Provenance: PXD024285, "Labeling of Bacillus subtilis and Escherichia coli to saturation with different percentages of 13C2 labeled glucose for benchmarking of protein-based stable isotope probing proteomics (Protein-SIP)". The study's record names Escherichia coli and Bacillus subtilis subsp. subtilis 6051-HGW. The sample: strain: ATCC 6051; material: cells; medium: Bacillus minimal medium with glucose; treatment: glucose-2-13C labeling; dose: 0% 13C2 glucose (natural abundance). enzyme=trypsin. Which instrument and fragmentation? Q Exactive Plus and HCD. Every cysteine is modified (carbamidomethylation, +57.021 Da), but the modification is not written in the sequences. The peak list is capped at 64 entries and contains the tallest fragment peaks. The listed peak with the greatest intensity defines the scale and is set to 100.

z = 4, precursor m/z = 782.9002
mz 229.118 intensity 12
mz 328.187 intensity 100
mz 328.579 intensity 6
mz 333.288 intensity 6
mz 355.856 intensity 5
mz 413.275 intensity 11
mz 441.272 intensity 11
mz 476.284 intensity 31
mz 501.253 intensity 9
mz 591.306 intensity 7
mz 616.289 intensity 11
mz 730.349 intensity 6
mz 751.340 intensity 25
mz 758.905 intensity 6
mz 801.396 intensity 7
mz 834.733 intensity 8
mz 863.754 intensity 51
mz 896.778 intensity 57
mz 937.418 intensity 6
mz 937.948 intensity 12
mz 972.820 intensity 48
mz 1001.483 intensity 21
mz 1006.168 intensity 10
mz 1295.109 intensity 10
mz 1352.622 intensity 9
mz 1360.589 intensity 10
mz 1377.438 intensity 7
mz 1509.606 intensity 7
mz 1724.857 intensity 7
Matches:
  IVDIVSTGQTLKEN[Deamidated]GLVETEHICDITSR [75%]
Fragment matches: 229.118 internal-DI, 328.187 b(3), 413.275 a(4), 441.272 b(4), 476.284 y(4), 501.253 y(8)^2, 591.306 y(5), 616.289 y(10)^2, 730.349 y(12)^2, 751.340 y(6), 834.733 y(22)^3, 863.754 y(23)^3, 896.778 y(24)^3, 937.418 y(16)^2, 972.820 y(26)^3, 1001.483 y(8), 1295.109 y(23)^2, 1360.589 y(11)